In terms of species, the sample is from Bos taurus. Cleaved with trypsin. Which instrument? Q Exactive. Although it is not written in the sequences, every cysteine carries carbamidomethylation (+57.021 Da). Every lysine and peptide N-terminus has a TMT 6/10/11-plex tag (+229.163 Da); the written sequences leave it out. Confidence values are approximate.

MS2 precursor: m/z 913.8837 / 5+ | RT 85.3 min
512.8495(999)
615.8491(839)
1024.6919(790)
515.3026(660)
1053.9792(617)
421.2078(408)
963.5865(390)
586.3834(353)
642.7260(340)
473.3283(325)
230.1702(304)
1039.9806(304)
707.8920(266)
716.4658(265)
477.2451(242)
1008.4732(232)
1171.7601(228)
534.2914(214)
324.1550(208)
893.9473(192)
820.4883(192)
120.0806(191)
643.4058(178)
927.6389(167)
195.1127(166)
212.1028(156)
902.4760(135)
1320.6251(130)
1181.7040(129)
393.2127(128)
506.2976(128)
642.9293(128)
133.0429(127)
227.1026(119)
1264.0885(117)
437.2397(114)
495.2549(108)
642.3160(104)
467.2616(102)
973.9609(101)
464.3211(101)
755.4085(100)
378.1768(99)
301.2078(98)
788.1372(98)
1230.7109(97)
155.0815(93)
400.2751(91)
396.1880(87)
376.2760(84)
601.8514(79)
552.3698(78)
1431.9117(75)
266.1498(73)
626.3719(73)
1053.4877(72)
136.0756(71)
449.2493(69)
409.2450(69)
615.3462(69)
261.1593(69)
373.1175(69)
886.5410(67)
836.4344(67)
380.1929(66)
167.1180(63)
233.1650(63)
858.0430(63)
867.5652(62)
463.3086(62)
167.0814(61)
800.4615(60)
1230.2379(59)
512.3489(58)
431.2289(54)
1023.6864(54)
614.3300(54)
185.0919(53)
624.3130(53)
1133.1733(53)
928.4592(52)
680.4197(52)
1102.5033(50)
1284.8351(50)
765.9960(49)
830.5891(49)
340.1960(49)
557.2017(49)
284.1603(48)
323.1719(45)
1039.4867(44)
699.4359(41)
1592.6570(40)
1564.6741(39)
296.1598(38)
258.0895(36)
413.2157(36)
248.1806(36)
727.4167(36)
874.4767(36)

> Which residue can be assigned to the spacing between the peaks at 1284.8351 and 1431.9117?
The match is phenylalanine (F): gap 147.0766, residue mass 147.0684.

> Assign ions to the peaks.
mz,ion
120.0806,Imm-F
133.0429,Imm-C(cam)
155.0815,int PG
167.0814,int PS-H2O
167.1180,int PP-CO
185.0919,int PS
195.1127,int PP
212.1028,int PGG
227.1026,int PE
230.1702,cleaved tag
233.1650,int FI-CO
258.0895,int PC
261.1593,int FI
266.1498,int PSV-H2O
284.1603,int PSV
301.2078,b1+
324.1550,int PPE
373.1175,int PCD
376.2760,y1+
396.1880,int PGGPS
400.2751,b2+
421.2078,int PPPE
431.2289,int PSVF
437.2397,int PPEL
464.3211,y4++
473.3283,y2+
495.2549,int PGGPSV
512.8495,y5++
515.3026,b3+
534.2914,int PPPEL
552.3698,int PPK
557.2017,int PSPCD
586.3834,y6++
615.3462,int CKP
615.8491,b7++
642.7260,y14+++
642.9293,y7++
680.4197,y15+++
699.4359,int FPPK
707.8920,b9++
716.4658,y8++
765.9960,y9++
788.1372,y18+++
820.4883,y19+++
830.5891,y3+
836.4344,b11++
858.0430,y11++
886.5410,y12++
893.9473,b12++
927.6389,y4+
963.5865,y14++
973.9609,b13++
1024.6919,y5+
1053.9792,b14++
1102.5033,b15++
1133.1733,y17++
1171.7601,y6+
1181.7040,y18++
1230.2379,y19++
1264.0885,b18++
1284.8351,y7+
1320.6251,b19++
1431.9117,y8+

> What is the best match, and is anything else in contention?
AVDPTCKPSPCDCCPPPELPGGPSVFIFPPKPK
P(correct): 0.99